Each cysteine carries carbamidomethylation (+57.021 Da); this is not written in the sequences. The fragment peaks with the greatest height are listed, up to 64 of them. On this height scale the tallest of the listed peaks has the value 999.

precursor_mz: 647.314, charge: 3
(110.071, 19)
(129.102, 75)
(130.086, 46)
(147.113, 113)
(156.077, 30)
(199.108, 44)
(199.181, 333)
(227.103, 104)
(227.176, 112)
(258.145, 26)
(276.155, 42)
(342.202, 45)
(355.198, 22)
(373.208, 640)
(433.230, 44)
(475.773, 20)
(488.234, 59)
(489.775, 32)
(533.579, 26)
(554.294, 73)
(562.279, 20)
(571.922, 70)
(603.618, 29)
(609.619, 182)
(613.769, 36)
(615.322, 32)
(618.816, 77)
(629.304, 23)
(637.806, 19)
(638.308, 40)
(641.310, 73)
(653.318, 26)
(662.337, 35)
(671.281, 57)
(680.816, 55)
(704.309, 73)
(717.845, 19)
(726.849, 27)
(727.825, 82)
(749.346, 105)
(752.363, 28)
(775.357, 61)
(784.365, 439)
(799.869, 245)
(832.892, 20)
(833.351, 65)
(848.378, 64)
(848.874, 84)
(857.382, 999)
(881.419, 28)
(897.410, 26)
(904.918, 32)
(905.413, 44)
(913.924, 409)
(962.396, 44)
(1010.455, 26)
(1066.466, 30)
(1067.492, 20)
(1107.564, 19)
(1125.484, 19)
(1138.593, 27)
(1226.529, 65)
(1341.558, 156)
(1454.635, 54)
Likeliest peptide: ILDTHRELEESEDPEK
Estimated confidence: almost certain
Chemical formula: C81H130N22O33; Monoisotopic mass: 1938.9171 Da; Matched intensity: 85%; Cleavages seen: 14 of 15; Precursor neutral mass: 1938.920 Da
Peak assignments: 110.071 -> imm. H, 129.102 -> y1-H2O, 130.086 -> y1-NH3, 147.113 -> y1, 199.108 -> int(PE-CO), 199.181 -> a2, 227.103 -> int(PE), 227.176 -> b2, 258.145 -> y2-H2O, 276.155 -> y2, 342.202 -> b3, 355.198 -> y3-H2O, 373.208 -> y3, 433.230 -> b7 2+, 488.234 -> y4, 489.775 -> b8 2+, 533.579 -> y13 3+, 554.294 -> b9 2+, 571.922 -> y14 3+, 609.619 -> y15 3+, 618.816 -> b10 2+, 641.310 -> p-H2O 3+, 662.337 -> b11 2+, 680.816 -> y11 2+, 704.309 -> y6, 717.845 -> b12-H2O 2+, 726.849 -> b12 2+, 749.346 -> y12 2+, 775.357 -> b13-H2O 2+, 784.365 -> b13 2+, 799.869 -> y13 2+, 832.892 -> b14 2+, 833.351 -> y7, 848.378 -> y14-H2O 2+, 848.874 -> y14-NH3 2+, 857.382 -> y14 2+, 897.410 -> b15 2+, 904.918 -> y15-H2O 2+, 905.413 -> y15-NH3 2+, 913.924 -> y15 2+, 962.396 -> y8

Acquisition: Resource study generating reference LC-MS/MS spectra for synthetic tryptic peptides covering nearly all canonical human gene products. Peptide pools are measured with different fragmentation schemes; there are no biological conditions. Sample details: run type: standard. Fragmentation was carried out by HCD. Origin: chemical peptide synthesis.